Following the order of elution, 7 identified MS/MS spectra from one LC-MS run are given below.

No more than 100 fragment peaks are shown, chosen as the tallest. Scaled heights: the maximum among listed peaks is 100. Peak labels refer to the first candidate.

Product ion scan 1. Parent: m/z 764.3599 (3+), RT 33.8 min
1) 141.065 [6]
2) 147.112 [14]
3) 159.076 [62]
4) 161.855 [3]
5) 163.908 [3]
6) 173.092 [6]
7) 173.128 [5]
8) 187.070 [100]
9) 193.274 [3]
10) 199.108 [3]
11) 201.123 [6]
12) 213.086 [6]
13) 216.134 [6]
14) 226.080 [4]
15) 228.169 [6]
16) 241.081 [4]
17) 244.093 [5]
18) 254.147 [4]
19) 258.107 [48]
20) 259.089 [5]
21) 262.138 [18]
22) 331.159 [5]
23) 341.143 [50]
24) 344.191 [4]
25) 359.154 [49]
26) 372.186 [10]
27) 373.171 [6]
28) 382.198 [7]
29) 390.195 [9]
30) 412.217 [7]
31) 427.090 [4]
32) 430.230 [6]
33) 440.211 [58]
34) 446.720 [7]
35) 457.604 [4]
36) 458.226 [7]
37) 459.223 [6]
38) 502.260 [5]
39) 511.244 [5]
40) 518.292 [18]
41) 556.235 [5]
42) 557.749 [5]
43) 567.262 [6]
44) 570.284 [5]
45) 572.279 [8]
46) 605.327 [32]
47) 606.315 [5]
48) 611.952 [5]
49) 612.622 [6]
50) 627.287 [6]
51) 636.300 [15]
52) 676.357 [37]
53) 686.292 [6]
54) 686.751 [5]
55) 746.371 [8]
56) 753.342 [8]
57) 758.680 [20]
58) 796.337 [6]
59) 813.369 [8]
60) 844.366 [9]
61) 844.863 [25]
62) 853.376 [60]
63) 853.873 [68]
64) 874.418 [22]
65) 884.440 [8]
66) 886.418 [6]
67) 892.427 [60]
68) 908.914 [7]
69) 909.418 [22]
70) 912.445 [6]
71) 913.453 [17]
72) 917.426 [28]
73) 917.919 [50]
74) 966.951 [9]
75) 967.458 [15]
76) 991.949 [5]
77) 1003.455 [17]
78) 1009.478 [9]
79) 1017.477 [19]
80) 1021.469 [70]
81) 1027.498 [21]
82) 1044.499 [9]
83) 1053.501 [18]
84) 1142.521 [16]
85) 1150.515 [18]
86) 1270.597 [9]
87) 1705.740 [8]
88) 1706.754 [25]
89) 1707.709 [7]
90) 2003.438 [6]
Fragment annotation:
147.112 y1
262.138 y2
390.195 y3
518.292 y4
605.327 y5
676.357 y6
382.198 y7(2+)
892.427 y8
446.720 y8(2+)
1021.469 y9
511.244 y9(2+)
1150.515 y10
1705.740 y15
853.376 y15(2+)
917.426 y16(2+)
966.951 y17(2+)
1017.477 y18(2+)
187.070 b2
258.107 b3
359.154 b4
458.226 b5
913.453 b9
1027.498 b10
1270.597 b12
372.186 y3-H2O
373.171 y3-NH3
746.371 y7-NH3
874.418 y8-H2O
1003.455 y9-H2O
796.337 y14-NH3(2+)
844.366 y15-H2O(2+)
844.863 y15-NH3(2+)
908.914 y16-NH3(2+)
341.143 b4-H2O
440.211 b5-H2O
1009.478 b10-H2O
627.287 b12-NH3(2+)
159.076 a2
331.159 a4
430.230 a5
758.680 precursor-NH3(3+)
173.092 int AT
173.128 int TV-CO
199.108 int PT
201.123 int TV
216.134 int SK
226.080 int EN-H2O
228.169 int VK
241.081 int EE-H2O
244.093 int EN
259.089 int EE
344.191 int SKQ
556.235 int PTENN
853.873 y15(2+) 13C
967.458 y17(2+) 13C
Best hit: DAATVKPTENNEEESASKQDK 99%

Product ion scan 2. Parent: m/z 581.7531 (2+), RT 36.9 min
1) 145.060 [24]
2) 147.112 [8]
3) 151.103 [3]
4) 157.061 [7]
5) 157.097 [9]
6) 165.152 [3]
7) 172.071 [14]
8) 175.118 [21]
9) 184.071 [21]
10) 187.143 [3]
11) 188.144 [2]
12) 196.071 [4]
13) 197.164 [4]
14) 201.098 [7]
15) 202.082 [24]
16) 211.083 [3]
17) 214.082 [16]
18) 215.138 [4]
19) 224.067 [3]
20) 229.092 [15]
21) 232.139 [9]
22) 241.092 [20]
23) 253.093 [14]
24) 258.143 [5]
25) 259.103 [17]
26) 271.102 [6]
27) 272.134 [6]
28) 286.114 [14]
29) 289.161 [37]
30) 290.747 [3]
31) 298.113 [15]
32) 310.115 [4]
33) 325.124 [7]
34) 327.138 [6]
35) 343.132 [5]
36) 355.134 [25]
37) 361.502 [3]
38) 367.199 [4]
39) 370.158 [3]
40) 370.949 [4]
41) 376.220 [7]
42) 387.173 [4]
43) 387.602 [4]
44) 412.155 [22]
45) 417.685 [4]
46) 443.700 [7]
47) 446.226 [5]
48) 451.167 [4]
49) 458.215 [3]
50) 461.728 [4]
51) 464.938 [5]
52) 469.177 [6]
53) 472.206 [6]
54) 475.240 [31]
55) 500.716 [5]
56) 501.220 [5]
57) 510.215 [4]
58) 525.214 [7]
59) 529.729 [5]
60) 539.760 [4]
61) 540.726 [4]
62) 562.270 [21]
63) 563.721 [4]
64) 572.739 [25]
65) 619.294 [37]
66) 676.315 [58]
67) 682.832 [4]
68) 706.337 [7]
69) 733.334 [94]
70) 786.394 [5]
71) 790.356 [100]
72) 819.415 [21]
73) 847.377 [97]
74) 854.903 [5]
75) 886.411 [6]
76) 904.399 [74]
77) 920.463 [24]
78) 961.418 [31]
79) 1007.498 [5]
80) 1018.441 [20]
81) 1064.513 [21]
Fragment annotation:
175.118 y1
232.139 y2
289.161 y3
475.240 y4
562.270 y5
619.294 y6
676.315 y7
733.334 y8
790.356 y9
847.377 y10
904.399 y11
961.418 y12
1018.441 y13
145.060 b2
202.082 b3
259.103 b4
272.134 y3-NH3
458.215 y4-NH3
443.700 y11-H2O(2+)
472.206 y12-H2O(2+)
500.716 y13-H2O(2+)
184.071 b3-H2O
241.092 b4-H2O
298.113 b5-H2O
355.134 b6-H2O
412.155 b7-H2O
469.177 b8-H2O
572.739 precursor-H2O(2+)
172.071 int GGG
229.092 int GGGG
501.220 y13-H2O(2+) 13C
Best hit: SGGGGGGGGGSWGGR 99%

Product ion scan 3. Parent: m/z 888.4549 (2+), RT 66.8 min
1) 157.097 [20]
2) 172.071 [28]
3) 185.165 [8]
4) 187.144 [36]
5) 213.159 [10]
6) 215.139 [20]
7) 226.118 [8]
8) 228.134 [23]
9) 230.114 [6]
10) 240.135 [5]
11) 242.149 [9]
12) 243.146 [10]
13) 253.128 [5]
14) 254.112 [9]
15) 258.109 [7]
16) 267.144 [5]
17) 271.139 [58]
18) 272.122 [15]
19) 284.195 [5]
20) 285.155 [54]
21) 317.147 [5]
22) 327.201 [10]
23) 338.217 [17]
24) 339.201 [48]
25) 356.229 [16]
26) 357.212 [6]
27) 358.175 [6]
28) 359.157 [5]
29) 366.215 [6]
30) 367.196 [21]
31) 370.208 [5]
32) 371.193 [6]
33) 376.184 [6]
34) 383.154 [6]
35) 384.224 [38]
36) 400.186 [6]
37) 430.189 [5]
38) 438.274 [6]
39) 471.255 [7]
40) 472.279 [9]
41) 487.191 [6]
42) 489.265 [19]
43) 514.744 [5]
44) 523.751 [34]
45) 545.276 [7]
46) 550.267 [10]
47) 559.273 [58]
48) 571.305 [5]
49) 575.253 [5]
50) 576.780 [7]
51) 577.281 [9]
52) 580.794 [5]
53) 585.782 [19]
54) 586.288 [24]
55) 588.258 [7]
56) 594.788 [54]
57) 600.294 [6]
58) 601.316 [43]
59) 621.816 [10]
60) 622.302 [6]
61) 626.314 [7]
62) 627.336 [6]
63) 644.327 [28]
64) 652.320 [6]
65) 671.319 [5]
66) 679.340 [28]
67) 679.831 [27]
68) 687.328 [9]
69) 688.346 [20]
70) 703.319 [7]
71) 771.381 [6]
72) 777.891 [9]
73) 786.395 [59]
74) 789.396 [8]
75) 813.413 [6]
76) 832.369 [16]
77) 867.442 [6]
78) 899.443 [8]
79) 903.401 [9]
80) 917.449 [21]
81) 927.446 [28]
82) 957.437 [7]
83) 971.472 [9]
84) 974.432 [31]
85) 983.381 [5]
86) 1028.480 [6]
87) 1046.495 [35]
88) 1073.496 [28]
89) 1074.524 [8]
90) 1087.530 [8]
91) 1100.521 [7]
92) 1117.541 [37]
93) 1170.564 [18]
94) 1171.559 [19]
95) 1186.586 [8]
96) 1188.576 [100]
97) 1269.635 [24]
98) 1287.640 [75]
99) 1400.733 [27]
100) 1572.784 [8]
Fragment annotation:
376.184 y4
489.265 y5
215.139 b2
472.279 b4
601.316 b5
688.346 b6
789.396 b7
917.449 b8
1046.495 b9
523.751 b9(2+)
1117.541 b10
559.273 b10(2+)
1188.576 b11
594.788 b11(2+)
1287.640 b12
644.327 b12(2+)
1400.733 b13
786.395 b15(2+)
358.175 y4-H2O
359.157 y4-NH3
471.255 y5-H2O
571.305 y6-NH3
671.319 b6-NH3
771.381 b7-H2O
899.443 b8-H2O
1028.480 b9-H2O
514.744 b9-H2O(2+)
1100.521 b10-NH3
550.267 b10-H2O(2+)
1170.564 b11-H2O
1171.559 b11-NH3
585.782 b11-H2O(2+)
586.288 b11-NH3(2+)
1269.635 b12-H2O
777.891 b15-NH3(2+)
187.144 a2
157.097 int GV
172.071 int NG
185.165 int VL-CO
213.159 int VL
228.134 int LN
230.114 int TQ
242.149 int AAV
254.112 int EAA-H2O
258.109 int QE
271.139 int NGV
272.122 int EAA
284.195 int AVL
285.155 int LNG
317.147 int STQ
327.201 int VLN
371.193 int EAAV
384.224 int VLNG
430.189 int TQEA
Best hit: TLKEESTQEAAVLNGVS 99%

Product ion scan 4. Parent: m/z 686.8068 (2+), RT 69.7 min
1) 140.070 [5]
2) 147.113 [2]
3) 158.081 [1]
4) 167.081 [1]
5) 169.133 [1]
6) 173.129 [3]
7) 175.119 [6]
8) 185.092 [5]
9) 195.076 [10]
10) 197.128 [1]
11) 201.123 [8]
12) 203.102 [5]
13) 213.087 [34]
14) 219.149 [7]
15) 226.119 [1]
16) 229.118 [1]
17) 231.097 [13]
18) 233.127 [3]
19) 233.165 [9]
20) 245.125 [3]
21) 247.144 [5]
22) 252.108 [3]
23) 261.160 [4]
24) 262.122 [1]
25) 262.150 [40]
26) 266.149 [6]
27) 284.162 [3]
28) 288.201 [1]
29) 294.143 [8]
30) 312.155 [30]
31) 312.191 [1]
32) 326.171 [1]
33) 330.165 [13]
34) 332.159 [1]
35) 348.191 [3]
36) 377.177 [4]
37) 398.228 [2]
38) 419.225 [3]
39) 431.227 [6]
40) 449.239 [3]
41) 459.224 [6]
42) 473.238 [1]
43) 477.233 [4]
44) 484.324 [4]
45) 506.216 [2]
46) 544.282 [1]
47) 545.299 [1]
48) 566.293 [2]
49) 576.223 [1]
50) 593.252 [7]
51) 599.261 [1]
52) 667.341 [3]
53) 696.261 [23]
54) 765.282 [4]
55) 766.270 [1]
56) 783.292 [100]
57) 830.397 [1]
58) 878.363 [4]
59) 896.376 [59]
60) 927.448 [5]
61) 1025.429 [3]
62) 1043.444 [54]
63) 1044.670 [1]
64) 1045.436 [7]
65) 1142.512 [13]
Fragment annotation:
175.119 y1
262.150 y2
377.177 y3
506.216 y4
593.252 y5
696.261 y6
783.292 y7
896.376 y8
1043.444 y9
1142.512 y10
231.097 b2
330.165 b3
477.233 b4
245.125 y2-NH3
576.223 y5-NH3
765.282 y7-H2O
766.270 y7-NH3
878.363 y8-H2O
1025.429 y9-H2O
213.087 b2-H2O
312.155 b3-H2O
459.224 b4-H2O
203.102 a2
449.239 a4
173.129 int TV-CO
201.123 int TV
219.149 int VF-CO
233.165 int FL-CO
247.144 int VF
261.160 int FL
348.191 int TVF
Best hit: ETVFLSCSEDSR 99%

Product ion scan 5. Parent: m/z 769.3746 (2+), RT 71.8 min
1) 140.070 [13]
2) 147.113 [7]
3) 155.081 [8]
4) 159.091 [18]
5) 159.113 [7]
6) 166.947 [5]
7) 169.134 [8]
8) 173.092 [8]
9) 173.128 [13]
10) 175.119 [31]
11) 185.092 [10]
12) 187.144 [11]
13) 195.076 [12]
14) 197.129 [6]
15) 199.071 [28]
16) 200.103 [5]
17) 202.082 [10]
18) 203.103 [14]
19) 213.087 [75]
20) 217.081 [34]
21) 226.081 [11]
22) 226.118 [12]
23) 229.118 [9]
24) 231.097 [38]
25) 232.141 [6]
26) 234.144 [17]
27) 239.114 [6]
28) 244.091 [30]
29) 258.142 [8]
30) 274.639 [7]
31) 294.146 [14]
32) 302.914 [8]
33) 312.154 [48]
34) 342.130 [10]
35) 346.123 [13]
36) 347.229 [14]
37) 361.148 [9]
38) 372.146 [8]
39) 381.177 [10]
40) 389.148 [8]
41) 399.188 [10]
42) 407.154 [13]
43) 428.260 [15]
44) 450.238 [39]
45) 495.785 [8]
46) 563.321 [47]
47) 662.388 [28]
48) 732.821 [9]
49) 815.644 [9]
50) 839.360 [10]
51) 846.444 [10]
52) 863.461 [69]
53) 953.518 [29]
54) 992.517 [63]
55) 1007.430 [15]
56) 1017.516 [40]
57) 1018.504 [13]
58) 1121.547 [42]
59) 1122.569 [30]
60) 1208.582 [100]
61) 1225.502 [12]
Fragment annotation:
147.113 y1
234.144 y2
347.229 y3
450.238 y4
563.321 y5
662.388 y6
863.461 y8
992.517 y9
1121.547 y10
1208.582 y11
231.097 b2
846.444 y8-NH3
213.087 b2-H2O
312.154 b3-H2O
399.188 b4-H2O
203.103 a2
199.071 int SE-H2O
202.082 int SN
217.081 int SE
346.123 int SEE
Best hit: ETVSEESNVLCLSK 99%

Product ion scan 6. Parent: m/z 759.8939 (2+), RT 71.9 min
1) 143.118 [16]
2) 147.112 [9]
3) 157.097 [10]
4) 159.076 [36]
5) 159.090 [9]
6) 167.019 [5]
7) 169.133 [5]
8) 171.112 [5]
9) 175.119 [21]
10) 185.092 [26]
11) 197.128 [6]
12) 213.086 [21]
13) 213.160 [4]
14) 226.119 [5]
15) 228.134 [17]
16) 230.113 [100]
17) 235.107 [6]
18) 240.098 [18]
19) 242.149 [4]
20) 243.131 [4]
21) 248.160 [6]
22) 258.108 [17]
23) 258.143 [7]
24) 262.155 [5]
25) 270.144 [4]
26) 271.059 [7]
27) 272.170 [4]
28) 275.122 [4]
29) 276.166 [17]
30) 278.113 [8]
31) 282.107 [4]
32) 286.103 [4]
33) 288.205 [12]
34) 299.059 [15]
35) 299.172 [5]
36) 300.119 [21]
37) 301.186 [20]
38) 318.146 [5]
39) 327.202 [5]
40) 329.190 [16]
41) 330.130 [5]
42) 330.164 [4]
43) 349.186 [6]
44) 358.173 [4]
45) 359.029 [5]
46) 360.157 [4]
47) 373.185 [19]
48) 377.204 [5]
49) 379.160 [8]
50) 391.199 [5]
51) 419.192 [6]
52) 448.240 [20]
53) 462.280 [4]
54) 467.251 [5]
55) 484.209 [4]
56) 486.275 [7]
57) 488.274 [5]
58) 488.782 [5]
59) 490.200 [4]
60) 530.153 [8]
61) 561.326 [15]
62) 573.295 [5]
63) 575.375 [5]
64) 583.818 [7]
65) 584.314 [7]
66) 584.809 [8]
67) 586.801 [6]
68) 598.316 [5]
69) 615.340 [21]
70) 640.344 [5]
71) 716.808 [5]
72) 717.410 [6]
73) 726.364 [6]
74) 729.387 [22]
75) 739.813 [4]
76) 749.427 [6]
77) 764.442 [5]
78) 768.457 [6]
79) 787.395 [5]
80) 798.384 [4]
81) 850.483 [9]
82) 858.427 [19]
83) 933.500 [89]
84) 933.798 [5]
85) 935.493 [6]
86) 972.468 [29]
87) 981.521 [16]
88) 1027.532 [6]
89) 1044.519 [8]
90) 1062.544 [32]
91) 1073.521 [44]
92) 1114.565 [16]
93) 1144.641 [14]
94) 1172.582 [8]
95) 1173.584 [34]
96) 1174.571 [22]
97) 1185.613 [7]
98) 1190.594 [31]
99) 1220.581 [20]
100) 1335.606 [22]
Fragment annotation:
147.112 y1
377.204 y3
448.240 y4
561.326 y5
933.500 y8
467.251 y8(2+)
1062.544 y9
1190.594 y10
159.076 b2
230.113 b3
258.143 y2-H2O
1172.582 y10-H2O
1173.584 y10-NH3
586.801 y10-H2O(2+)
242.149 int AAV
299.172 int AVQ
373.185 int PFQ
Best hit: SAAVQEPFQLATEK 99%

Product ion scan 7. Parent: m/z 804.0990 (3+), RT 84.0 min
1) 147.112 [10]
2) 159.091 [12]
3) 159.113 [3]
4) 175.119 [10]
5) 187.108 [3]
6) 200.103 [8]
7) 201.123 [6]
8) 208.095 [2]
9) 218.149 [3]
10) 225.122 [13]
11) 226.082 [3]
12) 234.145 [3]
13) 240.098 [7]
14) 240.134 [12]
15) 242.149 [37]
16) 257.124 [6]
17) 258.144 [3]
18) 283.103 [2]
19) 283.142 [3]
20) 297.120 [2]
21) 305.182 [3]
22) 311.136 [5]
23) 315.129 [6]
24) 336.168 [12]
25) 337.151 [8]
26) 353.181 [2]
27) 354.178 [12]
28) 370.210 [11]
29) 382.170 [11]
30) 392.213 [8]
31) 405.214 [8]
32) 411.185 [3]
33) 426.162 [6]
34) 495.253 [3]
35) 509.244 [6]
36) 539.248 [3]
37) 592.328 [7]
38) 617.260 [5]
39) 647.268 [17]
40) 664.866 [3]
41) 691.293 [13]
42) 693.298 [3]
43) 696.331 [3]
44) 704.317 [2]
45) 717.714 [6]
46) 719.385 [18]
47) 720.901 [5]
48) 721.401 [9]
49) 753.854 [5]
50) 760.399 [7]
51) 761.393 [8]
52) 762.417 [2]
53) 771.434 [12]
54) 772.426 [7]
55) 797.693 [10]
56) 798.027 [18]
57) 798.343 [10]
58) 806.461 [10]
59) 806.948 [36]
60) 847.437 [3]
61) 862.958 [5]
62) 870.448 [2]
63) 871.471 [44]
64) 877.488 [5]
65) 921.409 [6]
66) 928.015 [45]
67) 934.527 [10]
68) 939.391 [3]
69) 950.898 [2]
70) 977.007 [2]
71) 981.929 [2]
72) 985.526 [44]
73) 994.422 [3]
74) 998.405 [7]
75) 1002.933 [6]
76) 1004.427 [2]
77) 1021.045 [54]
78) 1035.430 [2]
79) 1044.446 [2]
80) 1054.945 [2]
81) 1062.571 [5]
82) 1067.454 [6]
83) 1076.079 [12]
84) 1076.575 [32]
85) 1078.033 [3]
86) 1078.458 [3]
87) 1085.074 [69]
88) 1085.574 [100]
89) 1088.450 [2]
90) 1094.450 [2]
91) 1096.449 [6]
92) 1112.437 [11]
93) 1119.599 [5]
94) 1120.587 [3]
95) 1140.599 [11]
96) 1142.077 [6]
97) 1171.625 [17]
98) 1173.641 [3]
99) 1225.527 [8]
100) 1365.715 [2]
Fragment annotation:
175.119 y1
509.244 y4
719.385 y6
847.437 y7
1171.625 y10
720.901 y12(2+)
771.434 y13(2+)
806.948 y14(2+)
871.471 y15(2+)
928.015 y16(2+)
985.526 y17(2+)
1021.045 y18(2+)
1085.074 y19(2+)
242.149 b2
370.210 b3
762.417 y13-H2O(2+)
862.958 y15-NH3(2+)
977.007 y17-NH3(2+)
1076.079 y19-H2O(2+)
1140.599 y20-NH3(2+)
225.122 b2-NH3
353.181 b3-NH3
539.248 b5-NH3
200.103 int QA
257.124 int QQ
315.129 int QAD
721.401 y12(2+) 13C
1085.574 y19(2+) 13C
Best hit: LQQADIEATLRPNLQPLGNYR 99%

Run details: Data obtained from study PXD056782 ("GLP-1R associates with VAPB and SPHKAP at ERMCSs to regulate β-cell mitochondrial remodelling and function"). The sample comes from Rattus norvegicus. The study asks how the activated GLP-1 receptor in pancreatic beta cells links to mitochondrial remodelling. Anti-FLAG co-immunoprecipitates from rat INS-1 832/3 cells stably expressing SNAP/FLAG-tagged human GLP-1R were analysed by label-free LC-MS/MS to define receptor interactors under vehicle versus brief agonist stimulation. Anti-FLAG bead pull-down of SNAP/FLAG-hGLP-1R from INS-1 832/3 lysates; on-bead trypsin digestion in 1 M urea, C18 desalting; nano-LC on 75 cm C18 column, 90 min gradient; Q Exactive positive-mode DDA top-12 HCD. Sample details: material: beta cell line (insulinoma cells); extract: anti-FLAG co-immunoprecipitate, on-bead tryptic digest. The peptides come from proteins digested with trypsin. The spectra come from Q Exactive, and fragmentation was by HCD.